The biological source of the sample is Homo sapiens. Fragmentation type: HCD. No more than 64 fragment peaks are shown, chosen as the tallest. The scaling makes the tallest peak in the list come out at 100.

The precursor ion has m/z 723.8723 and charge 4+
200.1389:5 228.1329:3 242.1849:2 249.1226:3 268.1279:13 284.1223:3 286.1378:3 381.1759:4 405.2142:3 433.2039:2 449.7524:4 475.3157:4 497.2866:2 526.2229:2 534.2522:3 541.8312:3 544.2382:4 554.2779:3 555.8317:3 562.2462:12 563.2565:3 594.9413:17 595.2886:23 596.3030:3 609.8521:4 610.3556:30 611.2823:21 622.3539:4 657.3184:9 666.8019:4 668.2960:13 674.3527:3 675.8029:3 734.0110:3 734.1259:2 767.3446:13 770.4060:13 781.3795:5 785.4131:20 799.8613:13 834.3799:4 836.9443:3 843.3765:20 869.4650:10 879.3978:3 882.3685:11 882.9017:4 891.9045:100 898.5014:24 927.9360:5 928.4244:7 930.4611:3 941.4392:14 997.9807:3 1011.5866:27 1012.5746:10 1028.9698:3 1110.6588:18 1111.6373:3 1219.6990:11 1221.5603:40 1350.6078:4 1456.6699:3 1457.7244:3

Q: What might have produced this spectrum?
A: KLPPGEYILVPSTFEPNKDGDFC(cam)IR
Chance of being right: 0.99

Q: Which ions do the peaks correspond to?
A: 891.9045 (y_15++) | 1221.5603 (y_10) | 1011.5866 (b_9) | 898.5014 (b_8) | 611.2823 (y_10++) | 785.4131 (b_7) | 843.3765 (y_14++) | 1110.6588 (b_10) | 594.9413 (y_15+++) | 941.4392 (y_16++) | 767.3446 (y_6) | 268.1279 (internal PST-H2O) | 799.8613 (y_13++) | 562.2462 (internal PSTFE) | 882.3685 (y_7) | 657.3184 (internal PPGEYI) | 381.1759 (internal PPGE) | 449.7524 (b_8++) | 622.3539 (b_6) | 666.8019 (y_11-H2O++) | 1350.6078 (y_11) | 882.9017 (y_15-H2O++) | 544.2382 (internal PPGEY) | 834.3799 (y_14-H2O++) | 555.8317 (b_10++) | 997.9807 (y_17++) | 249.1226 (internal TF) | 286.1378 (internal PST) | 284.1223 (internal PGE) | 675.8029 (y_11++) | 497.2866 (b_9-H2O++) | 433.2039 (internal PSTF) | 242.1849 (b_2)

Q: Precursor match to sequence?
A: The calculated m/z equals 723.8705; accordingly, the error equals +2.5 ppm.

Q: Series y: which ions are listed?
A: y6, y7, y10, y11, y13, y14, y15, y16 and y17.

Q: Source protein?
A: Calpain-2 catalytic subunit (CAPN2, P17655), residues 476 to 500.